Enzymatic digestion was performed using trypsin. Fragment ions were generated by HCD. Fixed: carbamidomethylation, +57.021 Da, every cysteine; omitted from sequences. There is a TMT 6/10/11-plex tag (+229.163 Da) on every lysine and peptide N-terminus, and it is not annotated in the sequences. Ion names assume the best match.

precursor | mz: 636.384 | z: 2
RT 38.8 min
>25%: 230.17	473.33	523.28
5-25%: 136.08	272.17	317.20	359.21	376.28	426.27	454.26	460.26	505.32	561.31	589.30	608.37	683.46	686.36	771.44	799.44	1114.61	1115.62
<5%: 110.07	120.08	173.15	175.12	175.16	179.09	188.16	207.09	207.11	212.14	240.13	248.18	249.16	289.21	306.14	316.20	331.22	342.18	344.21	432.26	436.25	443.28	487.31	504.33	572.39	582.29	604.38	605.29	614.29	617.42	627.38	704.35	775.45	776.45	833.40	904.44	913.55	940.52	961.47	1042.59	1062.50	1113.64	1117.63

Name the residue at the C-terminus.
It is lysine (K).

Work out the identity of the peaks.
whole tag 230.17, a1 331.22, b1 359.21, y1 376.28, a2 432.26, b2 460.26, y2 473.33, a3 561.31, b3 589.30, precursor-18(2+) 627.38, y4 683.46, b4 686.36, a5 771.44, b5 799.44

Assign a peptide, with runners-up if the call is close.
1. ETEPIPK: 95%

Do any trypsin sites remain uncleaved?
None were missed.

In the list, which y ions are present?
y1, y2 and y4.

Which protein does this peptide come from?
Triple functional domain protein (Trio, Q0KL02, Mus musculus), residues 2408 to 2414.

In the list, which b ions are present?
b1, b2, b3, b4 and b5.